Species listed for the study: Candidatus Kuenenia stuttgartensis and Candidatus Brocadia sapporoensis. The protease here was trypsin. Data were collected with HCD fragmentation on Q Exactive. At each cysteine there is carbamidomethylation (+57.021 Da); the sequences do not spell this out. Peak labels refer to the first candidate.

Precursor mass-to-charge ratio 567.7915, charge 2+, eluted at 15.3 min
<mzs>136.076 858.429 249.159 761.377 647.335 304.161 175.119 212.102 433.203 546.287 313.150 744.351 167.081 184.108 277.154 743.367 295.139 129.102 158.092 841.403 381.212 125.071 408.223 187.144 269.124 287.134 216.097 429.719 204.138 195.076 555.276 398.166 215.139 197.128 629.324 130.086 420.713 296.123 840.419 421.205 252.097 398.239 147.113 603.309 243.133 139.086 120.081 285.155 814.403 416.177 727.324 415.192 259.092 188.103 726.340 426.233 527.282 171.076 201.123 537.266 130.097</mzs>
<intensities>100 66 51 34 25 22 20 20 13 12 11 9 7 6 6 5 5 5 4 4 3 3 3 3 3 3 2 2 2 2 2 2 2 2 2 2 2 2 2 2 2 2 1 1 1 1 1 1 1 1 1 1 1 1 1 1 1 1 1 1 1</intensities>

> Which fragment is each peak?
175.119 [y1]; 304.161 [y2]; 433.203 [y3]; 546.287 [y4]; 647.335 [y5]; 761.377 [y6]; 858.429 [y7]; 429.719 [y7^2]; 277.154 [b2]; 158.092 [y1-NH3]; 287.134 [y2-NH3]; 415.192 [y3-H2O]; 416.177 [y3-NH3]; 629.324 [y5-H2O]; 743.367 [y6-H2O]; 744.351 [y6-NH3]; 840.419 [y7-H2O]; 841.403 [y7-NH3]; 420.713 [y7-H2O^2]; 421.205 [y7-NH3^2]; 814.403 [b7-NH3]; 249.159 [a2]; 184.108 [PN-CO internal]; 187.144 [TL-CO internal]; 188.103 [NT-CO internal]; 197.128 [TL-H2O internal]; 212.102 [PN internal]; 215.139 [TL internal]; 216.097 [NT internal]; 243.133 [LE internal]; 259.092 [EE internal]; 295.139 [PNT-H2O internal]; 313.150 [PNT internal]; 426.233 [LPNT internal]; 555.276 [PNTLE internal]; 136.076 [immonium Y]

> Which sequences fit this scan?
YLPNTLEER, confident

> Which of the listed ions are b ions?
b2.